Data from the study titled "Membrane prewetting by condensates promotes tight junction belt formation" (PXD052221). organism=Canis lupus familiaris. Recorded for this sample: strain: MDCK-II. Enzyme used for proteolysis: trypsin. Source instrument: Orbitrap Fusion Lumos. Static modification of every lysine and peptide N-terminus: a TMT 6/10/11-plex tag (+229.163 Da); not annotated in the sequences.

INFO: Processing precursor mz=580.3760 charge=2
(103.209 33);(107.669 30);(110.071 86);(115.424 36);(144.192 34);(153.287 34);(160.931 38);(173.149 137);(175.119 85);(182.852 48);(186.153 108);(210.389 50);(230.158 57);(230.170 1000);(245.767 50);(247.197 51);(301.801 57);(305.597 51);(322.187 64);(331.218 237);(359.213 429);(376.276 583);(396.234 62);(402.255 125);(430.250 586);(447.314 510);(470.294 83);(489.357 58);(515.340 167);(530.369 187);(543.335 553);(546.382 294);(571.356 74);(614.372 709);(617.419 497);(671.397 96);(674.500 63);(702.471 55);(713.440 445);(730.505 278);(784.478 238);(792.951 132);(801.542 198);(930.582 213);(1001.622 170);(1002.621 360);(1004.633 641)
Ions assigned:
- y1 +K, 376.276
- y2 +A, 447.314
- y3 +V, 546.382
- y4 +A, 617.419
- y5 +I, 730.505
- y6 +A, 801.542
- b1 +E, 359.213
- b2 +A, 430.250
- b3 +I, 543.335
- b4 +A, 614.372
- b5 +V, 713.440
- b6 +A, 784.478
- a1, 331.218
- a2, 402.255
- a3, 515.340
- whole tag, 230.170
Best match: EAIAVAK
Probability correct: 99%
Chemical formula: C47[13C]8H96N10[15N]2O14 | Calculated monoisotopic mass: 1158.7378 Da | Precursor error: -0.3 ppm | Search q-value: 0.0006 | Source protein: Gem-associated protein 5 (GEMIN5, A0A8C0N1W9) | Protein positions: 1006-1012 | Taxon: Canis lupus | Precursor neutral mass: 1158.737 Da | Order not fixed by the main ion series: none